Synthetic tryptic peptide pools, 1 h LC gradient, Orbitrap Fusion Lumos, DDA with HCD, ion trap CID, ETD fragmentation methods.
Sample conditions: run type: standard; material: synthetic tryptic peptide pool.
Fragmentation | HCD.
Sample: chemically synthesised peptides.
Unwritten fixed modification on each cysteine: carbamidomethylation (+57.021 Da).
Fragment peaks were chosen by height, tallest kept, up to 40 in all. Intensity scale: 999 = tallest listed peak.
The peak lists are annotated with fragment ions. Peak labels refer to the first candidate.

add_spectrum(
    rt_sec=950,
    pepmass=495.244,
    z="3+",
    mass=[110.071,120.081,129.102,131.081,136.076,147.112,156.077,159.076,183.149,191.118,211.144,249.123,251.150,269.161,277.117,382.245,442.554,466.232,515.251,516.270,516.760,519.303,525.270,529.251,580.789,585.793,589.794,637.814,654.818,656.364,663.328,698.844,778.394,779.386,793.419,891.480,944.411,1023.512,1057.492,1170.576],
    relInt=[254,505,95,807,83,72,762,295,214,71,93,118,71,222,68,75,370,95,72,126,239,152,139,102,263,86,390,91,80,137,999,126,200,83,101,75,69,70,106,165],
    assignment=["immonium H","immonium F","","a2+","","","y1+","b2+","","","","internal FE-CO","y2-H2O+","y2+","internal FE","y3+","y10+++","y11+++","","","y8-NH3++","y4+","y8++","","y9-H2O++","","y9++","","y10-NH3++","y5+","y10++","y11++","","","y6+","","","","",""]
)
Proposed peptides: {"SAFEQQHHHLLH": "99%"}
Calculated mass: 1482.7116 Da
Share of listed intensity explained: 77%
Cleavages seen: 10 of 11
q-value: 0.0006
Specificity: one end was not made by the enzyme
Order taken from the database: none